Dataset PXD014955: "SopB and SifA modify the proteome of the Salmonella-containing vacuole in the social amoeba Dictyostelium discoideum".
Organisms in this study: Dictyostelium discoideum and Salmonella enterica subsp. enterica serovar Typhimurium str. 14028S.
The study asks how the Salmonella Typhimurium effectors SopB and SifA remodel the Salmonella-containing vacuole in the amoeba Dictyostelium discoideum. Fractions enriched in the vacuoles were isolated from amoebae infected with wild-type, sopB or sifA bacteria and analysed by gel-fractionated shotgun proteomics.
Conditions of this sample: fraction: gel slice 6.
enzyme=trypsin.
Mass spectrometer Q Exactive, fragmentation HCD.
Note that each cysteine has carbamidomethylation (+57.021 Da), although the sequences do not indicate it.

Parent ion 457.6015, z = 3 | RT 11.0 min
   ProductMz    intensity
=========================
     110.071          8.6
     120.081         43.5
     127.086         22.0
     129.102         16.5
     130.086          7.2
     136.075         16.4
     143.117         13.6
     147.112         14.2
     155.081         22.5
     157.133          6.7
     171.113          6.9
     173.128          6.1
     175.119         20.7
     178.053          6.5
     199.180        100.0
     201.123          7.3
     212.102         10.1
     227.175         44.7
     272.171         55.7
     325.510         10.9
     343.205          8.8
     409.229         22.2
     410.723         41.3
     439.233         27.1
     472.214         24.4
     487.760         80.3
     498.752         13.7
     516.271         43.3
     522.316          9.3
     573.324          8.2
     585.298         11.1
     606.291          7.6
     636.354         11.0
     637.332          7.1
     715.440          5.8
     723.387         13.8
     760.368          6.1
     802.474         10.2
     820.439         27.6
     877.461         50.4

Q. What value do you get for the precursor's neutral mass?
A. The m/z less the proton mass (1.00728), all multiplied by 3, is 1369.783 Da.

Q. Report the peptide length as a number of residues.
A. 13 residues.

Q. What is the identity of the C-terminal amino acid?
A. Residue: arginine (R).

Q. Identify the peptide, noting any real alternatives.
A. LLLGPGPSNLHPR (very strong, 99%)

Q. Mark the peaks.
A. 199.180 (a2), 487.760 (y9++), 272.171 (y2), 877.461 (y8), 227.175 (b2), 516.271 (y10++), 410.723 (y7++), 820.439 (y7), 439.233 (y8++), 155.081 (internal GP), 409.229 (y3), 127.086 (internal GP-CO), 175.119 (y1), 723.387 (y6), 143.117 (internal LG-CO), 636.354 (y5), 212.102 (internal GPG), 522.316 (y4), 110.071 (immonium H), 171.113 (internal LG)